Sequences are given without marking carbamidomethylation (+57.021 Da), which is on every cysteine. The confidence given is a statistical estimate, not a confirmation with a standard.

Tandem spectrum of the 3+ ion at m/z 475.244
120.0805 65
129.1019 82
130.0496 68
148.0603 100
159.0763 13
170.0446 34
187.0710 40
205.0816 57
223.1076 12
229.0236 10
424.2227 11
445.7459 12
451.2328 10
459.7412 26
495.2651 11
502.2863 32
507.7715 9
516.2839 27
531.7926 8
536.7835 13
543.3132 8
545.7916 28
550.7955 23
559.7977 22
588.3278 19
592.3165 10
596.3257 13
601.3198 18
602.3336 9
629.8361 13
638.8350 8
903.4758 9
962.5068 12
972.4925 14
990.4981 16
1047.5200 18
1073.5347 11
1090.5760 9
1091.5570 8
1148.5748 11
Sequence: KTAENFRALSTGE
Assignment confidence: very high
Other possibilities: -
Molecular formula: C60H98N18O22
Monoisotopic mass: 1422.7103 Da
Share of listed intensity explained: 54%
Residues whose order the peaks leave open: K1-R7
Assignments:
120.0805 65 imm F
129.1019 82 unknown
130.0496 68 y1-H2O
148.0603 100 y1
159.0763 13 int TG
170.0446 34 unknown
187.0710 40 y2-H2O
205.0816 57 y2
223.1076 12 unknown
229.0236 10 unknown
424.2227 11 b7++
445.7459 12 unknown
451.2328 10 b8-NH3++
459.7412 26 b8++
495.2651 11 unknown
502.2863 32 unknown
507.7715 9 b9-NH3++
516.2839 27 b9++
531.7926 8 unknown
536.7835 13 unknown
543.3132 8 unknown
545.7916 28 unknown
550.7955 23 b10-H2O++
559.7977 22 b10++
588.3278 19 unknown
592.3165 10 unknown
596.3257 13 unknown
601.3198 18 b11-H2O++
602.3336 9 unknown
629.8361 13 unknown
638.8350 8 b12++
903.4758 9 unknown
962.5068 12 unknown
972.4925 14 unknown
990.4981 16 unknown
1047.5200 18 unknown
1073.5347 11 unknown
1090.5760 9 unknown
1091.5570 8 unknown
1148.5748 11 unknown

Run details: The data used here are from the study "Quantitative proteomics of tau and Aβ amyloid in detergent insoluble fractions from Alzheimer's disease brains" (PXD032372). Organism(s): Homo sapiens. Recorded for this sample: material: frontal cortex; clinical group: Alzheimer's disease. Digestion was done with Lys-N. Acquired on Orbitrap Eclipse with HCD.